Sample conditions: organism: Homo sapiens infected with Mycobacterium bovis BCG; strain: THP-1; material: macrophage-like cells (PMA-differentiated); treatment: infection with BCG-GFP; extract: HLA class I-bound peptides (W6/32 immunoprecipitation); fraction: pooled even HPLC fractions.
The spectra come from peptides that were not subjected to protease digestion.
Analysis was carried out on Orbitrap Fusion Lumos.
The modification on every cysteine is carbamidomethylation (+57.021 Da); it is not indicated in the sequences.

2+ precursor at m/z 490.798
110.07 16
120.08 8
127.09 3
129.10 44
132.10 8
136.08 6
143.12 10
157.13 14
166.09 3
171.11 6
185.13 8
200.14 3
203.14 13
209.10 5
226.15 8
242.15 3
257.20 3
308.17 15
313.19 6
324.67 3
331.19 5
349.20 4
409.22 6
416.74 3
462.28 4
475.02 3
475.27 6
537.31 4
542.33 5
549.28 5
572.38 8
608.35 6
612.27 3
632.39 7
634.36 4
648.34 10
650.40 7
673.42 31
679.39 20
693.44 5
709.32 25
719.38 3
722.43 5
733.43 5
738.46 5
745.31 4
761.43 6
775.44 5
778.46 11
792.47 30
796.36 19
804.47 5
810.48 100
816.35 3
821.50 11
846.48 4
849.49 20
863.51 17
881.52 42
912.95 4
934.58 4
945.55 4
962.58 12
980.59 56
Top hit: VAHTKIQAL - high, 99%
Modifications: none | Calculated mass: 979.5815 Da | Explained intensity: 62% | Bond coverage: 8 of 8 | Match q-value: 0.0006 | Protein: TBC1 domain family member 4 (TBC1D4, O60343) | Location: 1222-1230 | Observed mass: 979.581 Da | Order taken from the database: none
Peak identities:
ion	m/z
y(1)	132.10
y(2)	203.14
y(3)	331.19
y(5)	572.38
y(6)	673.42
y(7)	810.48
y(8)	881.52
b(2)	171.11
b(3)	308.17
b(4)	409.22
b(5)	537.31
b(6)	650.40
b(7)	778.46
b(8)	849.49
y(2)-H2O	185.13
y(3)-H2O	313.19
y(7)-H2O	792.47
y(8)-H2O	863.51
b(6)-H2O	632.39
b(7)-NH3	761.43
b(8)-NH3++	416.74
a(2)	143.12
a(8)	821.50
p	980.59
int(AH)	209.10
int(IQ)	242.15
imm. H	110.07